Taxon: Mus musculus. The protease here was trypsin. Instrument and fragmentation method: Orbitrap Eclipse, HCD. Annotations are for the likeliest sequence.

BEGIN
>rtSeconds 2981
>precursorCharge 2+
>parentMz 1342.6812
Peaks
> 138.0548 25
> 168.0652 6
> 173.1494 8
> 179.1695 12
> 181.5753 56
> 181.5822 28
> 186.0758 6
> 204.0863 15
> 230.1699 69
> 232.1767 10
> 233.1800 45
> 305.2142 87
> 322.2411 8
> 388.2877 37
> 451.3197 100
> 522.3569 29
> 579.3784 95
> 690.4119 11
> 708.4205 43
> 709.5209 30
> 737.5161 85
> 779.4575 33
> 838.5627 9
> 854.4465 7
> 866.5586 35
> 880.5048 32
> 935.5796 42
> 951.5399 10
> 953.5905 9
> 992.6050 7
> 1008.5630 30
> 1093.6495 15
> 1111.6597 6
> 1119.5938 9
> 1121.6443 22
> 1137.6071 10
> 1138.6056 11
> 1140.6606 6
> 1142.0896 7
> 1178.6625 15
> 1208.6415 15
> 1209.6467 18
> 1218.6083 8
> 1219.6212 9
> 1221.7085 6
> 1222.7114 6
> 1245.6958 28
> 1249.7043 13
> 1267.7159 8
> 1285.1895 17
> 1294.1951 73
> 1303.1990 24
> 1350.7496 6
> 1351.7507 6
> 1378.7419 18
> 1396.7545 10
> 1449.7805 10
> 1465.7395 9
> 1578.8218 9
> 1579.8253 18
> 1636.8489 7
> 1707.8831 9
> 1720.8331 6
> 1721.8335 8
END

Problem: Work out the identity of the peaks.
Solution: y1 451.3197, y2 522.3569, y3 579.3784, y4 708.4205, y5 779.4575, y6 880.5048, y7 951.5399, y8 1008.5630, y9 1137.6071, y10 1208.6415, y13 1465.7395, b1 737.5161, b2 866.5586, b5 1219.6212, y4-H2O 690.4119, y9-H2O 1119.5938, y16-H3PO4 1720.8331, b3-H3PO4 935.5796, b4-H3PO4 992.6050, b5-H3PO4 1121.6443, b6-H3PO4 1178.6625, b7-H3PO4 1249.7043, b8-H3PO4 1378.7419, b9-H3PO4 1449.7805, b10-H3PO4 1578.8218, a1 709.5209, a2 838.5627, cleaved tag 305.2142, y9 13C 1138.6056, y10 13C 1209.6467, y16-H3PO4 13C 1721.8335

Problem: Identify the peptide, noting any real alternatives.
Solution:
1. [TMTpro]-K[TMTpro]ES[Phospho]GEGAEAEGATAEGAK[TMTpro], 0.99

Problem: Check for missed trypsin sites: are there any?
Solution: The missed-cleavage count is 1, with no cut after K1.

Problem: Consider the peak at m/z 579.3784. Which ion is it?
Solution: The ion observed at m/z 579.3784 is y3. It represents the last 3 residues (GAK), charge 1+.

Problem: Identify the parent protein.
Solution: Myristoylated alanine-rich C-kinase substrate (Marcks, P26645), residues 169 to 186.

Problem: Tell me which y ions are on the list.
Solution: y1, y2, y3, y4, y5, y6, y7, y8, y9, y10 and y13.